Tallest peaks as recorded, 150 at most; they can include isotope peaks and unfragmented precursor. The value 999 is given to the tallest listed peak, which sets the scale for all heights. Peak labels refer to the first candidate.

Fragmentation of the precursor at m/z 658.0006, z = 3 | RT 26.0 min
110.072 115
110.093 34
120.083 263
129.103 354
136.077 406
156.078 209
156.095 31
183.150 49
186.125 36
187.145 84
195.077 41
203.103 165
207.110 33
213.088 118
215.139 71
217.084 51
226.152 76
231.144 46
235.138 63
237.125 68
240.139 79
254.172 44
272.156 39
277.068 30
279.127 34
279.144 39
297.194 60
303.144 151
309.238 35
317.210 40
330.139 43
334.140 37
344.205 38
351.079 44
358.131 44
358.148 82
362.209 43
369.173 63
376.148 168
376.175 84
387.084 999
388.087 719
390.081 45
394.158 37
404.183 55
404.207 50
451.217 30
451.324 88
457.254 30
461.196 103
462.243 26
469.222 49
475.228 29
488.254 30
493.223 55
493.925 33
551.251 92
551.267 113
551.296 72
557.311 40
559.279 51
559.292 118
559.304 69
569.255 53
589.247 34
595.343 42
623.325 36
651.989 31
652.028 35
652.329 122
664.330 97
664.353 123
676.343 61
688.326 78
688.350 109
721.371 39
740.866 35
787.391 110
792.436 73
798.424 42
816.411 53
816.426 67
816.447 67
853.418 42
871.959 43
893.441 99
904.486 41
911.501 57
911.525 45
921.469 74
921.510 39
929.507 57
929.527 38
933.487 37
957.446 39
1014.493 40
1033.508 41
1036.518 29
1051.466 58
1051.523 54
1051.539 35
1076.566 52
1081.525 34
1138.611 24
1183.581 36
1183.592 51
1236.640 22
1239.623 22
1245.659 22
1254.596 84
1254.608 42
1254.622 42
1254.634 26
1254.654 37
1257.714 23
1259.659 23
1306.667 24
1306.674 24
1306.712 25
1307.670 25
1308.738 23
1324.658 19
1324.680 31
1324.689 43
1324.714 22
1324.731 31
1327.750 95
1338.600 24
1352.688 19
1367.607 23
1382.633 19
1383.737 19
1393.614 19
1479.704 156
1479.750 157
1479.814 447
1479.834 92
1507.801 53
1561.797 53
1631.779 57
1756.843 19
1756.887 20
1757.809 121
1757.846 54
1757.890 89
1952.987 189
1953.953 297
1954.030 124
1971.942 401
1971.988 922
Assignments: [(156.078, "y1 +H"), (303.144, "y2 +F"), (404.183, "y3 +T"), (551.267, "y4 +F"), (664.353, "y5 +L"), (792.436, "y6 +K"), (921.469, "y7 +E"), (1036.518, "y8 +D"), (1183.592, "y9 +F"), (1254.622, "y10 +A"), (1479.750, "y12 +PK"), (394.158, "b3 +ETY"), (493.223, "b4 +V"), (1051.523, "b9"), (904.486, "y7-NH3"), (1236.640, "y10-H2O"), (1561.797, "y13-NH3"), (213.088, "b2-H2O"), (376.148, "b3-H2O"), (475.228, "b4-H2O"), (1033.508, "b9-H2O"), (203.103, "a2"), (651.989, "prec-H2O³⁺"), (652.329, "prec-NH3³⁺"), (1971.988, "prec"), (297.194, "internal PKA"), (334.140, "internal AFD"), (362.209, "internal LFT"), (559.279, "internal PKAFD"), (688.326, "internal PKAFDE"), (110.072, "imm H"), (120.083, "imm F"), (136.077, "imm Y")]
First choice: ETYVPKAFDEKLFTFH [99%]
Mods: none; Theoretical neutral mass: 1970.9778 Da; Precursor error: +1.1 ppm; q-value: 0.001; Protein: Albumin (ALB, P02769); Residues: 518-533; Organism: Bos taurus; Precursor neutral mass: 1970.980 Da

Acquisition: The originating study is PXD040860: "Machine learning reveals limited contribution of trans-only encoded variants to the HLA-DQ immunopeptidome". The sample material stems from Homo sapiens. Conditions of this sample: run type: fraction series; strain: IHW09072; material: HLA-homozygous B lymphoblastoid cells; medium: RPMI with 15% fetal bovine serum and sodium pyruvate; extract: HLA-DQ-bound peptides (SPVL3 antibody affinity eluate); fraction: RP-HPLC fraction 24. No protease step here; the peptides were measured undigested. Instrument: TripleTOF 5600.